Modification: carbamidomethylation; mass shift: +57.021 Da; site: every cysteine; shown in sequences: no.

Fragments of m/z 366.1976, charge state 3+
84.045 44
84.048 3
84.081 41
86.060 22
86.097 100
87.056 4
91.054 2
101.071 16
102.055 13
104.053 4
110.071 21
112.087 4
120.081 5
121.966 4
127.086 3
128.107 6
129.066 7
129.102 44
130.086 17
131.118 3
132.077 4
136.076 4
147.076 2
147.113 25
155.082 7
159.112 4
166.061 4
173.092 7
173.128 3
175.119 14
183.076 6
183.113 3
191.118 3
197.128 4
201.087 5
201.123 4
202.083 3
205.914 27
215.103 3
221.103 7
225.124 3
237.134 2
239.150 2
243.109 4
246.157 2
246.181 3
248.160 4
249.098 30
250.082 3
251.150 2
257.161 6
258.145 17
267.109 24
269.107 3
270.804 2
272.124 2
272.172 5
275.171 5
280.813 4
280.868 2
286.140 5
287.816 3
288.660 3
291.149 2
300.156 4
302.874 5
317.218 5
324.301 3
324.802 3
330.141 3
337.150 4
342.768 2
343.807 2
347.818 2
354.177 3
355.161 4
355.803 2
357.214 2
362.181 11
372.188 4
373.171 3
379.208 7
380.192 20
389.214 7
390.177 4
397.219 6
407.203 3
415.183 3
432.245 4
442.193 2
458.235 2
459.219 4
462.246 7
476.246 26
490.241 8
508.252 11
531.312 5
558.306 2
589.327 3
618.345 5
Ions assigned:
y1+ +K	147.113
y2+ +Q	275.171
y3+ +N	389.214
y4+ +S	476.246
y5+ +L	589.327
b2+ +EH	267.109
b3+ +L	380.192
b4+ +Q	508.252
y1-H2O+	129.102
y1-NH3+	130.086
y2-H2O+	257.161
y2-NH3+	258.145
y3-NH3+	372.188
y4-H2O+	458.235
y4-NH3+	459.219
b2-H2O+	249.098
b3-H2O+	362.181
b4-H2O+	490.241
a1+	102.055
internal-LS-CO	173.128
internal-LS-H2O	183.113
internal-LS	201.123
internal-SN	202.083
internal-NQ	243.109
internal-HL	251.150
internal-SNQ	330.141
internal-HLQ	379.208
immonium E-H2O	84.045
immonium K-NH3	84.081
immonium L/I	86.097
immonium N	87.056
immonium Q	101.071
immonium H	110.071
Best candidate: EHLQLSNQK
Probability correct: 99%
Formula: C46H77N15O16
Monoisotopic mass: 1095.5673 Da
Precursor error: +3.4 ppm
Cleavages seen: 7 of 8
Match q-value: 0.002
From protein: Coiled-coil domain-containing protein 141 (Ccdc141, E9Q8Q6)
Position in protein: 325-333
Protein's organism: Mus musculus
Measured neutral mass: 1095.571 Da

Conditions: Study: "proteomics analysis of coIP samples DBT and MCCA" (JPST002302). Sample source (organism): Mus musculus. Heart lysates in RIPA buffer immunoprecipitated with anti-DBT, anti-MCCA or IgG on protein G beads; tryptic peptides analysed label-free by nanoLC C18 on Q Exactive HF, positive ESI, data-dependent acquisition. Recorded for this sample: genotype: wild type; treatment: IgG control pull-down. The proteins were cleaved with trypsin. These are HCD spectra.